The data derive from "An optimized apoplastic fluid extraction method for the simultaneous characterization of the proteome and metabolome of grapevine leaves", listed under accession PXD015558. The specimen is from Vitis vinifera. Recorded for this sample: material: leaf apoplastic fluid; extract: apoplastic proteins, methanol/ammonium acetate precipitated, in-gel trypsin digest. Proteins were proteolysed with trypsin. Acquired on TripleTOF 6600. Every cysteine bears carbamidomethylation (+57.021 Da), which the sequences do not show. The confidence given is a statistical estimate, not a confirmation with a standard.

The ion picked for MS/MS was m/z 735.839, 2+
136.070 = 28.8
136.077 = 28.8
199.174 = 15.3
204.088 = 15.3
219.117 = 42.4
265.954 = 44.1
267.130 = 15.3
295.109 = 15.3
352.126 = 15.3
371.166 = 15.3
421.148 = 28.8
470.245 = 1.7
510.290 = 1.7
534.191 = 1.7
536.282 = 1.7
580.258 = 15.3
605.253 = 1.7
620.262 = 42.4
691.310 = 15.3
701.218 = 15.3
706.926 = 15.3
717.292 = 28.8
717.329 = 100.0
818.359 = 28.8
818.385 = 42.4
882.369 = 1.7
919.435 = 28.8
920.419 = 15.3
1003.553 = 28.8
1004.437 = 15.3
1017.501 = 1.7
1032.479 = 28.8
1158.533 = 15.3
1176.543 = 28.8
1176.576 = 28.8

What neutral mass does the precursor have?
Take the m/z, subtract 1.00728, multiply what remains by 2, and you get 1469.663 Da.

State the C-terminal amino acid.
It is lysine (K).

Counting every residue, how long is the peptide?
13 amino acid residues.

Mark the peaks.
y5 (620.262); y6 +P (717.329); y7 +T (818.359); y8 +T (919.435); y9 +L (1032.479); y11 +GS (1176.543); b2 +YM (295.109); b3 +G (352.126); y11-H2O (1158.533); y11-NH3++ (580.258); b4-H2O (421.148); immonium Y (136.077)

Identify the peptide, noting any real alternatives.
{"YMGSLTTPPCSEK": "confident"}

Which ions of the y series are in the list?
y5, y6, y7, y8, y9 and y11.

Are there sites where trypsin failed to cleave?
It has none.

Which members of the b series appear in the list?
b2 and b3.

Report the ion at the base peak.
The ion y6 gives the peak at m/z 717.329; it corresponds to the last 6 residues (PPCSEK), charge 1+.